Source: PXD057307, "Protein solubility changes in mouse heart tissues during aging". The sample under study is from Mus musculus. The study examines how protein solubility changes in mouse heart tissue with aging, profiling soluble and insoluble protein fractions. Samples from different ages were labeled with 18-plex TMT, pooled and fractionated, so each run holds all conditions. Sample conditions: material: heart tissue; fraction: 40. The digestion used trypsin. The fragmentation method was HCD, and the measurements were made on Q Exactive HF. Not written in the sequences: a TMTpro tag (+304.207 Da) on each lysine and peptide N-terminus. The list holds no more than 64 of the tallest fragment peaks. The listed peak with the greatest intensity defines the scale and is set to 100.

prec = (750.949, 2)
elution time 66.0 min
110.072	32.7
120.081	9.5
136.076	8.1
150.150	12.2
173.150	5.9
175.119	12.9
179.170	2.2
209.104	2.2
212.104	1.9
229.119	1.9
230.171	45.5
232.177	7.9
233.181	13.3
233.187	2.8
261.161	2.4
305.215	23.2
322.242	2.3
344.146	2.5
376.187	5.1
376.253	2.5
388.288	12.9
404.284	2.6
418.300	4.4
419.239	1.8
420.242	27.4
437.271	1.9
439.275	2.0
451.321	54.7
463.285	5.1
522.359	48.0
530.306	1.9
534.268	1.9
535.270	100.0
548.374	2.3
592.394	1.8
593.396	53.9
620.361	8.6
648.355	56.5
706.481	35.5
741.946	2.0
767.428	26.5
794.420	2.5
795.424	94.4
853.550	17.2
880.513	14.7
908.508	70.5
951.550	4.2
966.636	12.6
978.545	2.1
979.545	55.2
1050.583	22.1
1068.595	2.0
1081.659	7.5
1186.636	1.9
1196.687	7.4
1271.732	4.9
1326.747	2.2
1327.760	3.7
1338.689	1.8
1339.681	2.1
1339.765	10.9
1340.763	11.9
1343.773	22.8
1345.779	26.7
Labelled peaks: y1 451.321; y2 522.359; y3 593.396; y4 706.481; y5 853.550; y6 966.636; y7 1081.659; b1 420.242; b2 535.270; b3 648.355; b4 795.424; b5 908.508; b6 979.545; b7 1050.583; a3 620.361; a4 767.428; a5 880.513; a6 951.550; precursor-H2O++ 741.946; DL internal 229.119; LF internal 261.161; DLF internal 376.187; Imm-F 120.081; intact tag 305.215
Candidate: DDLFLAAK
Assignment confidence: 99%
Modified residues: only the fixed ones; Chemical formula: C57[13C]14H115N11[15N]4O19; Cleavages seen: 7 of 7; Protein match: Histone-lysine N-methyltransferase Smyd1 (Smyd1, P97443)